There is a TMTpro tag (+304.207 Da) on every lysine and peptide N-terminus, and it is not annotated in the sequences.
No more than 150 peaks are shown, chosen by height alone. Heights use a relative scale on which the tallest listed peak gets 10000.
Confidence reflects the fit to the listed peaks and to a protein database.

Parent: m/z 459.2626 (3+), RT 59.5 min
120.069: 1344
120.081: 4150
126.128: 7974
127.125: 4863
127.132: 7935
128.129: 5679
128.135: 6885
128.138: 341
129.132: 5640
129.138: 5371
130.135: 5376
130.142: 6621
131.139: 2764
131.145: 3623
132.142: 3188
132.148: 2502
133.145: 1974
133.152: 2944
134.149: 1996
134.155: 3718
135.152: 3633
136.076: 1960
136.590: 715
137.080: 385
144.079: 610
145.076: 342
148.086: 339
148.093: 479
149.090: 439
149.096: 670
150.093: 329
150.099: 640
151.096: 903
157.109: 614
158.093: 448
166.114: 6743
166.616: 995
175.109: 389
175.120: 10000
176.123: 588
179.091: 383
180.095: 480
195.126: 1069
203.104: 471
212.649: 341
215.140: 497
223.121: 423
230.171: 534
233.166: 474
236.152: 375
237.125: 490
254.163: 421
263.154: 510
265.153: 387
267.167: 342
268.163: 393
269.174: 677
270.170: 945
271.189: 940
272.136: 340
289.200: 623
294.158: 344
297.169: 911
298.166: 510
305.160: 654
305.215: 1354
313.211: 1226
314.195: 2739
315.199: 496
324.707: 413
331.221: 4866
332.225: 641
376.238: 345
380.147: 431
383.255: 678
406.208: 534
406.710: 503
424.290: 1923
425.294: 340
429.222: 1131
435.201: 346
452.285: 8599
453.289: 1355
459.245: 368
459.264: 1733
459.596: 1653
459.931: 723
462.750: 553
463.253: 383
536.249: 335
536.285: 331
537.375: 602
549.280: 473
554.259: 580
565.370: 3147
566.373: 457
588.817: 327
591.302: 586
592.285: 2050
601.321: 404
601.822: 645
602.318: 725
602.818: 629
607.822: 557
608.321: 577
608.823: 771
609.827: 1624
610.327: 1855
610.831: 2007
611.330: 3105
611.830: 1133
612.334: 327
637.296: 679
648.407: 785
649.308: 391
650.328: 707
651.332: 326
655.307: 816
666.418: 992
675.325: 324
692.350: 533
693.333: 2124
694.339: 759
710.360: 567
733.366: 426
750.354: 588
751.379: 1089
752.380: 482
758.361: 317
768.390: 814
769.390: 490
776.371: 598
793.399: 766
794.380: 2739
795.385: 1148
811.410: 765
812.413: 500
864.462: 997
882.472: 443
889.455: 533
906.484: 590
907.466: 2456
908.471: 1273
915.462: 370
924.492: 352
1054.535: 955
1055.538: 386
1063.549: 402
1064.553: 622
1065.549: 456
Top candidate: FLTTYDRR
Posterior probability: 99%
Modified residues: only the fixed ones; Molecular formula: C56[13C]7H99N15[15N]2O17; Explained intensity: 77%; Cleavages seen: 6 of 7; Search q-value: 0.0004; Organism: Mus musculus; Measured neutral mass: 1374.766 Da
Fragment ions: 120.081 = imm(F) | 126.128 = tag reporter | 127.125 = tag reporter | 127.132 = tag reporter | 128.129 = tag reporter | 128.135 = tag reporter | 128.138 = tag reporter | 129.132 = tag reporter | 129.138 = tag reporter | 130.135 = tag reporter | 130.142 = tag reporter | 131.139 = tag reporter | 131.145 = tag reporter | 132.142 = tag reporter | 132.148 = tag reporter | 133.145 = tag reporter | 133.152 = tag reporter | 134.149 = tag reporter | 134.155 = tag reporter | 135.152 = tag reporter | 136.076 = imm(Y) | 137.080 = imm(Y) iso1 | 157.109 = y1-H2O | 158.093 = y1-NH3 | 166.114 = y2(2+) | 166.616 = y2(2+) iso1 | 175.109 = int. TT-CO | 175.120 = y1 | 176.123 = y1 iso1 | 203.104 = int. TT | 215.140 = int. LT | 272.136 = int. DR | 305.160 = y4(2+) | 305.215 = cleaved tag | 313.211 = y2-H2O | 314.195 = y2-NH3 | 315.199 = y2-NH3 iso1 | 331.221 = y2 | 332.225 = y2 iso1 | 380.147 = int. TYD | 406.208 = y6(2+) | 406.710 = y6(2+) iso1 | 424.290 = a1 | 425.294 = a1 iso1 | 429.222 = y3-NH3 | 435.201 = int. YDR | 452.285 = b1 | 453.289 = b1 iso1 | 459.264 = precursor(3+) | 459.596 = precursor(3+) iso1 | 459.931 = precursor(3+) iso2 | 462.750 = y7(2+) | 463.253 = y7(2+) iso1 | 536.249 = int. TYDR | 537.375 = a2 | 565.370 = b2 | 566.373 = b2 iso1 | 591.302 = y4-H2O | 592.285 = y4-NH3 | 648.407 = b3-H2O | 666.418 = b3 | 692.350 = y5-H2O | 693.333 = y5-NH3 | 694.339 = y5-NH3 iso1 | 710.360 = y5 | 793.399 = y6-H2O | 794.380 = y6-NH3 | 795.385 = y6-NH3 iso1 | 811.410 = y6 | 812.413 = y6 iso1 | 906.484 = y7-H2O | 907.466 = y7-NH3 | 908.471 = y7-NH3 iso1 | 924.492 = y7

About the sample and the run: Source organism: Mus musculus. Proteins were cut into peptides with trypsin. Spectra were recorded on Orbitrap Exploris 480 using HCD fragmentation.